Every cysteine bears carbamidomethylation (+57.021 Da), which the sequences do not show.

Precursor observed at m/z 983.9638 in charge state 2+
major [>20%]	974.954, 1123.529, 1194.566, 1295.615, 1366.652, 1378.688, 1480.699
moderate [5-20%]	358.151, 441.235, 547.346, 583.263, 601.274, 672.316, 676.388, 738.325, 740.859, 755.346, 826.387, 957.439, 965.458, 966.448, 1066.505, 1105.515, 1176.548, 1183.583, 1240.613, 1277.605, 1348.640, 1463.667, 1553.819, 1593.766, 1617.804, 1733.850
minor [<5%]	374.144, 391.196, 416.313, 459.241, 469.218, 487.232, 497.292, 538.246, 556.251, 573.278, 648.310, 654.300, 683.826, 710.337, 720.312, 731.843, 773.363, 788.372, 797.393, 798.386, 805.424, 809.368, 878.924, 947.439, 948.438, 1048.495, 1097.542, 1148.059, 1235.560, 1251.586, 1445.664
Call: GH[Oxidation]YLNATAGTCEEMIKR, probability 0.35; alternatively GH[Oxidation]YLNATAGTCEEMLKR, probability 0.35; alternatively something else, probability 0.30
Mass alone cannot separate the I and L versions.
Fragment ions under the best match:
374.144 → b3
391.196 → int(YLN)
459.241 → a4
469.218 → b4-H2O
487.232 → b4
547.346 → y4
573.278 → a5
583.263 → b5-H2O
601.274 → b5
648.310 → y11 2+
654.300 → b6-H2O
672.316 → b6
676.388 → y5
683.826 → y12 2+
731.843 → y13-H2O 2+
740.859 → y13 2+
755.346 → b7-H2O
773.363 → b7
797.393 → y14 2+
805.424 → y6
826.387 → b8-H2O
878.924 → y15 2+
947.439 → y7-H2O
948.438 → y7-NH3
965.458 → y7
974.954 → parent-H2O 2+
1048.495 → y8-H2O
1066.505 → y8
1105.515 → y9-H2O
1123.529 → y9
1176.548 → y10-H2O
1194.566 → y10
1277.605 → y11-H2O
1295.615 → y11
1348.640 → y12-H2O
1366.652 → y12
1463.667 → y13-NH3
1480.699 → y13
1593.766 → y14

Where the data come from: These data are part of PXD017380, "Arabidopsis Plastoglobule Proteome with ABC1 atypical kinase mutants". Sample source (organism): Arabidopsis thaliana. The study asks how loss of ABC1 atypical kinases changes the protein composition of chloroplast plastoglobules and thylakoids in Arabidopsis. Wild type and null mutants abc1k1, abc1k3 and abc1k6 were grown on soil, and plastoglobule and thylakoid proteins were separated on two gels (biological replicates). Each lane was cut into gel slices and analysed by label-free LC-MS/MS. The sample: strain: Col-0; time: 2.5 weeks growth; medium: soil, 16 hour photoperiod. The proteins were cleaved with trypsin. MS instrument: Q Exactive.